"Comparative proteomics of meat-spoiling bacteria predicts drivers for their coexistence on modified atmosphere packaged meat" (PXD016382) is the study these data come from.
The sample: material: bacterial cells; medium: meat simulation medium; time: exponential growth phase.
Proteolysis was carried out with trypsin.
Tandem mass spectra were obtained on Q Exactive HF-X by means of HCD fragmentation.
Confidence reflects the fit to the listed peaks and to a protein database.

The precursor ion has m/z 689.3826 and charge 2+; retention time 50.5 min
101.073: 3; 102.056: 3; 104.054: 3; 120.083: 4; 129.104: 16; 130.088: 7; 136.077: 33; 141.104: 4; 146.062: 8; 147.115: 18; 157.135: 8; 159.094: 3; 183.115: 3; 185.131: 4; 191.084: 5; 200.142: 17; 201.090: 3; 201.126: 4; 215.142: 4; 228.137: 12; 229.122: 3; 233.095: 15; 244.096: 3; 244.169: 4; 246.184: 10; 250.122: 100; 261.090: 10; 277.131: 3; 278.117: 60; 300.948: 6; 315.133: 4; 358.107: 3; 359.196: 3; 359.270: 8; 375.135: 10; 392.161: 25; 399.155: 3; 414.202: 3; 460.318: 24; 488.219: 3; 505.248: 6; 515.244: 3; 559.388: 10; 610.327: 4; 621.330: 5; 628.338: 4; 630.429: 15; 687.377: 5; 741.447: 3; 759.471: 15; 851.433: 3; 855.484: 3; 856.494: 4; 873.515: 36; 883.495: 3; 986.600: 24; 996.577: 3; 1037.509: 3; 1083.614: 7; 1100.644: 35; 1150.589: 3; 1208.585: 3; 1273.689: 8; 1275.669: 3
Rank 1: NYNLNEAVTLVK [near certain]
Elemental formula: C61H100N16O20
Calculated mass: 1376.7300 Da
Precursor error: +15.0 ppm
Bonds covered: 10 of 11
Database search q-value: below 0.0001
Taxon: Leuconostoc gasicomitatum
Measured neutral mass: 1376.751 Da
Order not shown by the fragments: N1-Y2
Fragment assignments:
  102.056 immonium E
  129.104 y1-H2O
  130.088 y1-NH3
  136.077 immonium Y
  147.115 y1
  183.115 internal VT-H2O
  200.142 internal NL-CO
  201.090 internal EA
  201.126 internal VT
  215.142 internal TL
  228.137 internal NL
  244.096 internal NE
  246.184 y2
  250.122 a2
  261.090 b2-NH3
  278.117 b2
  315.133 internal NEA
  359.270 y3
  375.135 b3-NH3
  392.161 b3
  414.202 internal NEAV
  460.318 y4
  488.219 b4-NH3
  505.248 b4
  559.388 y5
  630.429 y6
  759.471 y7
  856.494 y8-NH3
  873.515 y8
  986.600 y9
  1083.614 y10-NH3
  1100.644 y10